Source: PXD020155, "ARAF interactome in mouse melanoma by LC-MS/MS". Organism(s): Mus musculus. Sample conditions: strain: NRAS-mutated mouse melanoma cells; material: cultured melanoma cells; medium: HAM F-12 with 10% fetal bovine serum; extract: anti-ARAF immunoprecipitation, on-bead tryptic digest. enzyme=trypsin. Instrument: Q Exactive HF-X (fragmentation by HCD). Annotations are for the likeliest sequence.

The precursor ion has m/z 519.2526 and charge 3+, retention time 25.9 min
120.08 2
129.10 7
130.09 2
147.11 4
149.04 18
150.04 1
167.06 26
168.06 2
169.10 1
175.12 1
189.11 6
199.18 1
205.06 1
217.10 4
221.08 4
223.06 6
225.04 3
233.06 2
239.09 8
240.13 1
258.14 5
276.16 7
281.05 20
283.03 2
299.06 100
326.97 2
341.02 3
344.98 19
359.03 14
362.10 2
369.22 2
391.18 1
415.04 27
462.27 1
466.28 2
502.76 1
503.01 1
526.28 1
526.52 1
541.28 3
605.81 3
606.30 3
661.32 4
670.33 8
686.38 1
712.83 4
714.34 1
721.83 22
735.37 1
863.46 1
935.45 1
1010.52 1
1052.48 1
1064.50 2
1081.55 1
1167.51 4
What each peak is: 147.11 = y1 +K, 276.16 = y2 +E, 391.18 = y3 +D, 606.30 = y5 +SK, 863.46 = y7 +TR, 1010.52 = y8 +F, 541.28 = y9(2+) +A, 605.81 = y10(2+) +E, 670.33 = y11(2+) +E, 721.83 = y12(2+) +C, 217.10 = b2 +IC, 129.10 = y1-H2O, 130.09 = y1-NH3, 258.14 = y2-H2O, 661.32 = y11-H2O(2+), 712.83 = y12-H2O(2+), 189.11 = a2, 362.10 = int(CEE), 120.08 = imm F
Candidate: ICEEAFTRSKDEK
P(correct): 0.99
Runners-up: none
Mods: none
Monoisotopic mass: 1554.7348 Da
Intensity explained: 24%
Bond coverage: 10 of 12
Source protein: 2-oxoglutarate dehydrogenase complex component E1 (Ogdh, Q60597)
Species: Mus musculus
Precursor neutral mass: 1554.736 Da
Order not fixed by the main ion series: T7-R8, S9-K10